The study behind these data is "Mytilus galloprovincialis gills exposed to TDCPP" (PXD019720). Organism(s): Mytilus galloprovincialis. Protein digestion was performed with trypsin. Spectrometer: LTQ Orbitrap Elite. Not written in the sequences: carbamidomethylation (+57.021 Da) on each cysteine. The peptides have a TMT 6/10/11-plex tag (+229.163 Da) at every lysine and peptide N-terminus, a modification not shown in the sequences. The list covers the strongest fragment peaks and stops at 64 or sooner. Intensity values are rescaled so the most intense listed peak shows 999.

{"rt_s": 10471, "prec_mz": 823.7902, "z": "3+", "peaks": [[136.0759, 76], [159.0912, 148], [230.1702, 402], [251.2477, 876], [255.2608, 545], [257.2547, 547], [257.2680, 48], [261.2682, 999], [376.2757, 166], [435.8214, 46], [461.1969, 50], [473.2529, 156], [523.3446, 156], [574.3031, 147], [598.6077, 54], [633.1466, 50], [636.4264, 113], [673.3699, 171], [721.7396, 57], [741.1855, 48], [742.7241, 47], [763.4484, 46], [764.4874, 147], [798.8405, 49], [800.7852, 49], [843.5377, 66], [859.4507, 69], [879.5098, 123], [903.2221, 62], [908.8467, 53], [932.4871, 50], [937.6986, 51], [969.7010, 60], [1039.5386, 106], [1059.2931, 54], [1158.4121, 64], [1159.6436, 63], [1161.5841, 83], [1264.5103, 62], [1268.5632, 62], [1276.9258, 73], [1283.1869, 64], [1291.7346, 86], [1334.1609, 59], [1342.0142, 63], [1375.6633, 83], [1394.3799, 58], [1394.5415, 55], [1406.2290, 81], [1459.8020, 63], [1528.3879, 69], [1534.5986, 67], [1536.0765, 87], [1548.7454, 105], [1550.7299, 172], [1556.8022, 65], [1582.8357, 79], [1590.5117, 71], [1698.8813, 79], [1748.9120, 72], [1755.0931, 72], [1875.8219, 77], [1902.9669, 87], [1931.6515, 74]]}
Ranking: {"GADTVWYRPTTLDQLFK": 0.99}
Elemental formula: C109[13C]8H179N25[15N]2O31
Calculated mass: 2468.3469 Da
Precursor mass error: +0.7 ppm
Source protein: Xanthine dehydrogenase/oxidase (MGAL_10B071806, A0A8B6E8Z4)
Position in protein: 261-277
Stretches of unproven order: G1-D3, Y7-R8, P9-L12
Peak identities: 230.1702 -> whole tag, 673.3699 -> b5, 376.2757 -> y1, 523.3446 -> y2, 473.2529 -> b3, 159.0912 -> imm. W, 574.3031 -> b4, 764.4874 -> y4, 879.5098 -> y5, 636.4264 -> y3, 1291.7346 -> y9, 1161.5841 -> b8-NH3, 136.0759 -> imm. Y, 859.4507 -> b6